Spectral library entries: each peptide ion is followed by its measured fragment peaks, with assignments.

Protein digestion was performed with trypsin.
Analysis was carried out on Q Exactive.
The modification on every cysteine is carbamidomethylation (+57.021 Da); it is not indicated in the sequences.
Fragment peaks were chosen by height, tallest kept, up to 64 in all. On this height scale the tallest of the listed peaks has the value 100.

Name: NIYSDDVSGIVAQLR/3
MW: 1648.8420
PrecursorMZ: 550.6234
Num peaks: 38
101.071 6 imm(Q)
110.072 5
111.973 6
115.578 3
119.576 3
120.081 16
136.076 42 imm(Y)
143.118 7
147.114 3
155.118 6
158.093 4 y1-17
175.120 21 y1
183.113 6
187.108 4 int VS
200.104 7 int AQ
200.139 75 a2
203.064 3 int SD
221.584 3
223.108 8 int YS-28
228.135 20 b2
251.102 5 int YS
258.147 6 int SGI
271.178 5 y2-17
288.204 3 y2
299.170 4 int VAQ
313.187 5 int AQL
318.093 8 int SDD
391.196 8 b3
416.259 16 y3
447.919 4
481.157 17 int YSDD
487.300 64 y4
558.930 5
586.369 100 y5
699.454 6 y6
714.634 5
756.467 25 y7
843.498 23 y8
Confidence: 99%